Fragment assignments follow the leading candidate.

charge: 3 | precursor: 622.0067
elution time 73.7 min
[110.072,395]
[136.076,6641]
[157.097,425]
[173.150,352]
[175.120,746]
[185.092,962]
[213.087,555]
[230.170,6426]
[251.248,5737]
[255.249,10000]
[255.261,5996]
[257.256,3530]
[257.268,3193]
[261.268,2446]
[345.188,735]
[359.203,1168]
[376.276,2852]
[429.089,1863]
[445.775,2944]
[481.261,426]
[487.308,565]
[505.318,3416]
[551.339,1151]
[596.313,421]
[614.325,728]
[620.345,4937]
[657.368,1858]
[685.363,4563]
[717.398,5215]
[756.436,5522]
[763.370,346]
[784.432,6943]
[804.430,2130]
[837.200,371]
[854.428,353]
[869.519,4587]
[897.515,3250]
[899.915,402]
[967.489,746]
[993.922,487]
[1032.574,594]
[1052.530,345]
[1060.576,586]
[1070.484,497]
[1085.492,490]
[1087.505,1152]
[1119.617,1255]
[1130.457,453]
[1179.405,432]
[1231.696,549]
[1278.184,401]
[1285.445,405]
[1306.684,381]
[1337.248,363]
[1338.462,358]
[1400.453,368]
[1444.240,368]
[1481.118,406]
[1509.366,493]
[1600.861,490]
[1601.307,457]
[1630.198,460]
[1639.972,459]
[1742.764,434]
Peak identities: 136.076 immonium Y, 230.170 cleaved tag, 345.188 b3, 359.203 y4++, 376.276 y1, 487.308 y2-H2O, 505.318 y2, 596.313 b6-H2O, 614.325 b6, 620.345 y3, 657.368 a7, 685.363 b7, 717.398 y4, 756.436 a8, 784.432 b8, 804.430 y5, 869.519 a9, 897.515 b9, 967.489 y6, 1060.576 b10
Call: TSRPATAVIYSPDEK(tmt), probability 0.99
Chemical formula: C79[13C]4H135N20[15N]O27 | Monoisotopic mass: 1862.9941 Da | Precursor mass error: +2.2 ppm | Backbone bonds with an ion: 10 of 14 | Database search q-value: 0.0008 | Residues the ladder does not order: T1-R3, P4-T6

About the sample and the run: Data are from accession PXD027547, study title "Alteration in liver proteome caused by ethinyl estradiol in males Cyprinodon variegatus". In terms of species, the sample is from Cyprinodon variegatus. Sample details: run type: fraction series; material: liver; sex: male; TMT mix: 5 ethinyl estradiol 100 ng/L pools and 5 solvent control (DMSO) pools; time: 7 days exposure. Digestion: trypsin. Data acquired on LTQ Orbitrap Elite.